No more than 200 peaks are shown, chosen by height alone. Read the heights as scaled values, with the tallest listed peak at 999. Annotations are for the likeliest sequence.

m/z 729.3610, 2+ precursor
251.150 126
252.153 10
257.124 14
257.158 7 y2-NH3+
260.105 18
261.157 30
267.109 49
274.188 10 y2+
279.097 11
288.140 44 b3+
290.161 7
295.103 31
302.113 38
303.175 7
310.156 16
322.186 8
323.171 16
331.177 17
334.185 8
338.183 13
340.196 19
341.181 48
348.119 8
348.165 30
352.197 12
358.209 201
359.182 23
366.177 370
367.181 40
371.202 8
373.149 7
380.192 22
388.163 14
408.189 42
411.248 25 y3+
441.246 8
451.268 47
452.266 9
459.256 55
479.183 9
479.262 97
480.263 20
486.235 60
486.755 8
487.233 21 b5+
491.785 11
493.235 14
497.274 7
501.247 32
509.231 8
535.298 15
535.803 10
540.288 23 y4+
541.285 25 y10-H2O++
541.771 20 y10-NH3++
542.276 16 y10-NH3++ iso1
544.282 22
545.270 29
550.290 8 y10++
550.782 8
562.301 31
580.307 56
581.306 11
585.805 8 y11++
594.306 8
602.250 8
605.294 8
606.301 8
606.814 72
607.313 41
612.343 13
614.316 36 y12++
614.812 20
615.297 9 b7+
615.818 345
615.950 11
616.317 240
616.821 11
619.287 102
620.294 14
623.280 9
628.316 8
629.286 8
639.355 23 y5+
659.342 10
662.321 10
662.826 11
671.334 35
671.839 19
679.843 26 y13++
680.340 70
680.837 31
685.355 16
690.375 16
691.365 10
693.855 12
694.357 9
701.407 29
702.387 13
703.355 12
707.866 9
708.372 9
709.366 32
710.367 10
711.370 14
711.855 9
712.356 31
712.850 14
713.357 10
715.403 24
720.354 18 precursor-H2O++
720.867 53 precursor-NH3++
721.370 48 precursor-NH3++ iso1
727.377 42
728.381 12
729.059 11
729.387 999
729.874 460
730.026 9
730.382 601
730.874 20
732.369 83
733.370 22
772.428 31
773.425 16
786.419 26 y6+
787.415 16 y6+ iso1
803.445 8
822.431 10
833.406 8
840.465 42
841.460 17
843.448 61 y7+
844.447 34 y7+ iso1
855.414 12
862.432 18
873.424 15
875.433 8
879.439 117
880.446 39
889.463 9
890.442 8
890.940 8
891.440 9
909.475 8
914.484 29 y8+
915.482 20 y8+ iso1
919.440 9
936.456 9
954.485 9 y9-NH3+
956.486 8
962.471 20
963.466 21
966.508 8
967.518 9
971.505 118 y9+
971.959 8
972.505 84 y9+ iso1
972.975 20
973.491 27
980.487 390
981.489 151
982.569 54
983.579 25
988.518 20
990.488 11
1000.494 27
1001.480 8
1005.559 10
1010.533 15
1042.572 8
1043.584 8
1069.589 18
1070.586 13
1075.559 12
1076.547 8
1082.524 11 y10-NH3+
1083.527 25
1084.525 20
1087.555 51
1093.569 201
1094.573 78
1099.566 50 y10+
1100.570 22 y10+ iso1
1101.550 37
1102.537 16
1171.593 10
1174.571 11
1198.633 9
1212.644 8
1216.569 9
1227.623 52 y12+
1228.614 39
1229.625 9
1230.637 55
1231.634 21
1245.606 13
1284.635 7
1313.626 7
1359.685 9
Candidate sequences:
1. VMGAQGAGFVEHVR | 90%
Mods: none | Calculated mass: 1456.7245 Da | Mass error: -11.7 ppm | Share of listed intensity explained: 11% | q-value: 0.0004 | Protein's organism: Myxococcus xanthus | Neutral mass: 1456.707 Da | Residues the ladder does not order: V13-R14

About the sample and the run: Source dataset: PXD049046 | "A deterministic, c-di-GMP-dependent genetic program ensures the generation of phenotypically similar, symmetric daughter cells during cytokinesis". This one is from Myxococcus xanthus. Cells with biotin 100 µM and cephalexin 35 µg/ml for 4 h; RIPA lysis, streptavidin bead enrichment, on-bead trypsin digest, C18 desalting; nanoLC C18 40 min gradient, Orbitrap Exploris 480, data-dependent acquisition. Recorded for this sample: material: cells; treatment: biotin 100 µM and cephalexin 35 µg/ml; time: 4 h; medium: 1% CTT liquid medium; extract: streptavidin enrichment of biotinylated proteins, on-bead tryptic digest. Proteolytic enzyme: trypsin. Instrument: Orbitrap Exploris 480; fragmentation: HCD.